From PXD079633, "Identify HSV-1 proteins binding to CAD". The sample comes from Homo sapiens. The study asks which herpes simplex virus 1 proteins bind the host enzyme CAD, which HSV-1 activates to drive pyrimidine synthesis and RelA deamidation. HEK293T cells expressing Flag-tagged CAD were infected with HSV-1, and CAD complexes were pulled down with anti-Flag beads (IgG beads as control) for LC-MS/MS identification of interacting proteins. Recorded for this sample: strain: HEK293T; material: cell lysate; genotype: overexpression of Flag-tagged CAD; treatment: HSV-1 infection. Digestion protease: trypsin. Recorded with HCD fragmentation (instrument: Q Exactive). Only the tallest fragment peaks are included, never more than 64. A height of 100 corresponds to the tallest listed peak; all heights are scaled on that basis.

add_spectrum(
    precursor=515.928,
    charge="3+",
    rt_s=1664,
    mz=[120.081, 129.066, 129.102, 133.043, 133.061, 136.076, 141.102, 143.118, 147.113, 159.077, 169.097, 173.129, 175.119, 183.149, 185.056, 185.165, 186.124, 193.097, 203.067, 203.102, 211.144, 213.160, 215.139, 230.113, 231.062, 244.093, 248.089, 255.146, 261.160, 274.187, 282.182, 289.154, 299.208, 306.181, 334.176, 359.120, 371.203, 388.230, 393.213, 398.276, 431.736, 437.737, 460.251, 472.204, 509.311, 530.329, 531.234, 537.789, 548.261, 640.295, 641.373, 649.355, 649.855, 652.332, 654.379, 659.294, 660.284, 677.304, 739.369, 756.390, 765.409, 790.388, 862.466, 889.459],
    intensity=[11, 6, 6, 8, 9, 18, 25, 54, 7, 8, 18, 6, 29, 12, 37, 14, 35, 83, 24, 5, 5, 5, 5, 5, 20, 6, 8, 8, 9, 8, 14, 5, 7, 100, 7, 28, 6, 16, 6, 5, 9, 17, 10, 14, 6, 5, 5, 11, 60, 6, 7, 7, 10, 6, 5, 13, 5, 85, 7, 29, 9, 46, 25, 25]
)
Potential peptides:
  DDQLK(+57.02)VIEC(+57.02)NVR - highly likely, 90%
Molecular formula: C63H108N20O23S
Intensity explained: 45%
Cleavages seen: 10 of 11
Protein: Multifunctional protein CAD (CAD, P27708)
Residues: 1207-1218
Organism: Homo sapiens
Residues the ladder does not order: none
Assignments: y1 +R 175.119; y2 +V 274.187; y3 +N 388.230; y4 +C(+57.02) 548.261; y5 +E 677.304; y6 +I 790.388; y7 +V 889.459; y8²⁺ +K(+57.02) 537.789; b2 +DD 231.062; b3 +Q 359.120; b4 +L 472.204; b6 +K(+57.02)V 756.390; y3-NH3 371.203; y4-NH3 531.234; y5-H2O 659.294; y5-NH3 660.284; y10-H2O²⁺ 649.355; b5-NH3 640.295; b6-NH3 739.369; a2 203.067; int. VI-CO 185.165; int. VI 213.160; int. DQ 244.093; int. LK(+57.02) 299.208; int. LK(+57.02)V 398.276; immonium C(cam) 133.043; y10-H2O²⁺ 13C 649.855